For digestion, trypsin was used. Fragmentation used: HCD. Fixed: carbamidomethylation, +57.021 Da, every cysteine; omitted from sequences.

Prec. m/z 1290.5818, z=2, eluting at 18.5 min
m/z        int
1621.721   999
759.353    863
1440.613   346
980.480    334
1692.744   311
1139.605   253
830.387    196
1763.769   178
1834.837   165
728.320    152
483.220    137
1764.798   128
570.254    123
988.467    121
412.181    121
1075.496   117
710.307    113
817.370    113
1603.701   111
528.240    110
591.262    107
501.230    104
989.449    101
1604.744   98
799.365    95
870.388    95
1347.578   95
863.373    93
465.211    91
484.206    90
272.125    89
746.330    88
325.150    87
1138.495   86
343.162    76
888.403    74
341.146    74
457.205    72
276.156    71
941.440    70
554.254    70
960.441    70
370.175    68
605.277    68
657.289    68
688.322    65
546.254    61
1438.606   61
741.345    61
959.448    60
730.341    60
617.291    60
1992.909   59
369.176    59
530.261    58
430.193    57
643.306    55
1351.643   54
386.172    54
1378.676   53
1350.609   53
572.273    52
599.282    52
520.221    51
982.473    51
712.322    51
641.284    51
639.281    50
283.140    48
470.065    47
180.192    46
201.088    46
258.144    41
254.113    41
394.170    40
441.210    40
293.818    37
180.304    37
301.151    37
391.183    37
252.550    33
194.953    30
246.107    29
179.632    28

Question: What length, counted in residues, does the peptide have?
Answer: It contains 29 residues.

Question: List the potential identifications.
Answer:
- EAAASASSAAAAPSSSSTSGTAPAAEDEK (99%)

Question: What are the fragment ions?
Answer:
- 201.088: b2
- 246.107: int SAS
- 254.113: b3-H2O
- 258.144: y2-H2O
- 272.125: b3
- 276.156: y2
- 301.151: int AAAS
- 325.150: b4-H2O
- 343.162: b4
- 369.176: int PAAE
- 391.183: y3
- 412.181: b5-H2O
- 430.193: b5
- 483.220: b6-H2O
- 484.206: int PAAED
- 501.230: b6
- 520.221: y4
- 570.254: b7-H2O
- 591.262: y5
- 657.289: b8-H2O
- 710.307: y15-H2O(2+)
- 728.320: b9-H2O
- 741.345: y7-H2O
- 746.330: b9
- 759.353: y7
- 799.365: b10-H2O
- 817.370: b10
- 830.387: y8
- 870.388: b11-H2O
- 888.403: b11
- 941.440: b12-H2O
- 959.448: b12
- 988.467: y10
- 1075.496: y11
- 1350.609: y14
- 1603.701: y17-H2O
- 1621.721: y17
- 1692.744: y18
- 1763.769: y19
- 1834.837: y20
- 1992.909: y22

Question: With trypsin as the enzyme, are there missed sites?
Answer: Missed sites: 0.

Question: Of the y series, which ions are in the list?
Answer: y2, y3, y4, y5, y7, y8, y10, y11, y14, y17, y18, y19, y20 and y22.

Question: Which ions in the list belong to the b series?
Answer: b2, b3, b4, b5, b6, b9, b10, b11 and b12.

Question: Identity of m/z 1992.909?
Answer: The peak at m/z 1992.909 is assigned to y22, which represents the last 22 residues (SAAAAPSSSSTSGTAPAAEDEK), charge 1+.